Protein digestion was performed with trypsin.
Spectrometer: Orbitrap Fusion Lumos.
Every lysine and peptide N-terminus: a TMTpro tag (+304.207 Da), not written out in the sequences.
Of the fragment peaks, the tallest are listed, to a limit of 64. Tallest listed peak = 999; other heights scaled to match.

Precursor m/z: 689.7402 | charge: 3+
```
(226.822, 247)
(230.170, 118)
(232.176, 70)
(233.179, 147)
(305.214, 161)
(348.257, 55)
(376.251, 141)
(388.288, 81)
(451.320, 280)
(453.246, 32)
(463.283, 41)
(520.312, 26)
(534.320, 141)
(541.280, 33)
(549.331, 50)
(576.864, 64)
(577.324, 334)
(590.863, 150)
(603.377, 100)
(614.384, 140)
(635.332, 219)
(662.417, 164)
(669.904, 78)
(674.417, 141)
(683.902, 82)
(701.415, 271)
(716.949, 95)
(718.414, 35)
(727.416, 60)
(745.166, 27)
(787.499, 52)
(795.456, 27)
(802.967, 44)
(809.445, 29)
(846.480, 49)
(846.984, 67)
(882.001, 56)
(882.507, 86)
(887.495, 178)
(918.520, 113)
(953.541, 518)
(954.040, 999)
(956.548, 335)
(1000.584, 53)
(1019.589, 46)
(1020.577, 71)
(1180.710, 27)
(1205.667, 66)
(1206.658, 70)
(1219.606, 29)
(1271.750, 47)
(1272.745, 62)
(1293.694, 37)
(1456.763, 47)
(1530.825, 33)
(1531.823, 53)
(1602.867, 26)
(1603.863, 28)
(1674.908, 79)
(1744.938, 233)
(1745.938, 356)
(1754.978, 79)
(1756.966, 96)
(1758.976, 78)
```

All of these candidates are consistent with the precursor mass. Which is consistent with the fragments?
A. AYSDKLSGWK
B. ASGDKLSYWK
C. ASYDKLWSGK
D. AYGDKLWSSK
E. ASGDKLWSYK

Option: E; peptide: ASGDKLWSYK. Compare the matched b and y ions: 3 for A, 13 for B, 5 for C, 3 for D and 16 for E.

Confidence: 0.99
Annotated peaks: 305.214 intact tag | 348.257 a1 | 376.251 b1 | 451.320 y1 | 463.283 b2 | 534.320 b5++ | 590.863 b6++ | 614.384 y2 | 635.332 b4 | 683.902 b7++ | 701.415 y3 | 716.949 y6++ | 718.414 b8-H2O++ | 727.416 b8++ | 802.967 y8++ | 846.480 y9++ | 846.984 y9++ isotope | 887.495 y4 | 1000.584 y5 | 1180.710 b6